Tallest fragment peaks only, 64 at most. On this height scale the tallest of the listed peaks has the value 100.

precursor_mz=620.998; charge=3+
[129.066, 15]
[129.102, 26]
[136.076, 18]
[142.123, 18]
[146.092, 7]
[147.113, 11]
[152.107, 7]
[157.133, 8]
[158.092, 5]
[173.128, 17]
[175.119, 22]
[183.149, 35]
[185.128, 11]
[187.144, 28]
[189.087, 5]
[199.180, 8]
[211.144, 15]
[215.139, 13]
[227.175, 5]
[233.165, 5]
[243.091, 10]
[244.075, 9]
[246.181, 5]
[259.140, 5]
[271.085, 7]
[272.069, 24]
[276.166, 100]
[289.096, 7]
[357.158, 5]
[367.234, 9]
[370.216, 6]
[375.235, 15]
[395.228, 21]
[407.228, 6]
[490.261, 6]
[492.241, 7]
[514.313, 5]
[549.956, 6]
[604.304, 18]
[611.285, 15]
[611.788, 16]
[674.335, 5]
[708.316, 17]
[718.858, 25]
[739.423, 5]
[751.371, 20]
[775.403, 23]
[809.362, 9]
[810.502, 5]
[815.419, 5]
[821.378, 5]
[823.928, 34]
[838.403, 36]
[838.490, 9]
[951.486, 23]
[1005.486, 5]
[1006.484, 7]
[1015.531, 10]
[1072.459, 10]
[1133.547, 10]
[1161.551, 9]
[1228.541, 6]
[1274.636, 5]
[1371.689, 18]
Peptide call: LTPLFRPQVTSETDTR
Certainty: 99%
Next best: none
Intensity explained: 36%
Cleavages seen: 9 of 15
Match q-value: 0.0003
Precursor neutral mass: 1859.972 Da
Residues whose order the peaks leave open: L1-T2, F5-R6, P7-V9, S11-E12, T13-D14
What each peak is: y1-NH3 at 158.092, y1 at 175.119, a2 at 187.144, b2 at 215.139, y2-NH3 at 259.140, y2 at 276.166, y4 at 492.241, internal PLFR at 514.313, y6 at 708.316, y12^2+ at 718.858, internal PLFRPQ at 739.423, y13^2+ at 775.403, y7 at 809.362, y14-NH3^2+ at 815.419, y14^2+ at 823.928, y10 at 1133.547

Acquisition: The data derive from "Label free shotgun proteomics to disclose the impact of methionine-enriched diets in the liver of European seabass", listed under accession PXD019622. Species sampled: Dicentrarchus labrax. Sample details: material: liver; time: 85 days of feeding. Enzyme used for proteolysis: trypsin. The mass spectrometer used for acquisition was Q Exactive.